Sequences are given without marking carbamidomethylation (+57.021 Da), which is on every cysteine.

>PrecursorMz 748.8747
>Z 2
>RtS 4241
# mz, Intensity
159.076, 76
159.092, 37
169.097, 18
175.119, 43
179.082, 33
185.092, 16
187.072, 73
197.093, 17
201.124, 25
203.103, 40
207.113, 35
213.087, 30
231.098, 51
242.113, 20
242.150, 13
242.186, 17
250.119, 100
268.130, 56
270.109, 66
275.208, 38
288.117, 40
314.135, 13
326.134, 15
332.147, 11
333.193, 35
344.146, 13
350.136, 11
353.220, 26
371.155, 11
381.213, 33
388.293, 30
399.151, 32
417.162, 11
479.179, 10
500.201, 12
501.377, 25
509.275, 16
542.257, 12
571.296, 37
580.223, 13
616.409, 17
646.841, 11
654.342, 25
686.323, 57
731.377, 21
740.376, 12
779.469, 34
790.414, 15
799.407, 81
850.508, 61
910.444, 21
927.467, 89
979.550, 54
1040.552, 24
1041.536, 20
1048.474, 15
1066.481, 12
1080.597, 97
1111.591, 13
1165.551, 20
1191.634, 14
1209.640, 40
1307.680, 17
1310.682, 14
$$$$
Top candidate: DATETEAYDILKK
Confidence: 99%
Calculated mass: 1495.7406 Da; Bonds covered: 10 of 12; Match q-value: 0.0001; From protein: Proteasome subunit beta (A0A8R2ALT7); Position in protein: 155-167; Measured neutral mass: 1495.735 Da; Order taken from the database: D1-A2
Ion assignments: 159.08 is a2; 187.07 is b2; 270.11 is b3-H2O; 275.21 is y2; 288.12 is b3; 314.14 is int TET-H2O; 332.15 is int TET; 350.14 is int AYD; 388.29 is y3; 399.15 is b4-H2O; 417.16 is b4; 479.18 is int EAYD; 500.20 is b5-H2O; 501.38 is y4; 616.41 is y5; 646.84 is y11-H2O 2+; 779.47 is y6; 850.51 is y7; 979.55 is y8; 1080.60 is y9; 1191.63 is y10-H2O; 1209.64 is y10; 1310.68 is y11
Looks chimeric with: EVDINHGDSVVWK/2 at m/z 749.37, with 333.19 is y2; 344.15 is b3; 790.41 is y7; 927.47 is y8; 1066.48 is b10; 1165.55 is b11

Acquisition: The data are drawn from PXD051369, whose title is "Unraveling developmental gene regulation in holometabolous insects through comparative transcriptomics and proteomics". The sample was taken from Bombyx mori. The peptides come from proteins digested with trypsin. Tandem mass spectra were obtained on Orbitrap Exploris 480 by means of HCD fragmentation.